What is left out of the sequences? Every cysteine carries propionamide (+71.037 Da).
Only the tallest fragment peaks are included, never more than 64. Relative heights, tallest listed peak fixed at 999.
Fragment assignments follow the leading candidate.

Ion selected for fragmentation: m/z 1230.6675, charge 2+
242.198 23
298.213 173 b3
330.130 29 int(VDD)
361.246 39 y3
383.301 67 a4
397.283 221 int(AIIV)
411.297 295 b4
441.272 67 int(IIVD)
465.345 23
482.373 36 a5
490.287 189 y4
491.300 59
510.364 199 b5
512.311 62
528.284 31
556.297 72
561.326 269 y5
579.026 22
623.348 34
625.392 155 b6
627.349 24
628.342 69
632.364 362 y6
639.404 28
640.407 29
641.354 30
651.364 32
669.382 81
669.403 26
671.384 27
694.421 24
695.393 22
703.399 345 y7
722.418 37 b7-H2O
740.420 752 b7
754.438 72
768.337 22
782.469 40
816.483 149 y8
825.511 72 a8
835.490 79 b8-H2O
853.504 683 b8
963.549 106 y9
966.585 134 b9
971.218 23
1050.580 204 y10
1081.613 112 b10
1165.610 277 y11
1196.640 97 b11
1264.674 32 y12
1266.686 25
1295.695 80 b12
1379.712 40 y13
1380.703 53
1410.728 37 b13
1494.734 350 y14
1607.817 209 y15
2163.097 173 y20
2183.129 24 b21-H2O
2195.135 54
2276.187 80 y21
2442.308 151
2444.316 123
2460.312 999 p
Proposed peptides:
1. IAIIVDDIIDDVDSFLAAAETLK - high
Intensity explained: 85%; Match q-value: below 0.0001; Organism: Homo sapiens; Observed mass: 2459.320 Da; Stretches of unproven order: I1-A2, T21-K23

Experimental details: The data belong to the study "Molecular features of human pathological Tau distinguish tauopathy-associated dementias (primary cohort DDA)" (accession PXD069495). The sample under study is from Homo sapiens. Recorded for this sample: material: cerebral cortex; clinical group: Alzheimer disease; extract: sarkosyl-insoluble fraction. Digestion enzyme: trypsin. Mass spectrometer: timsTOF Pro.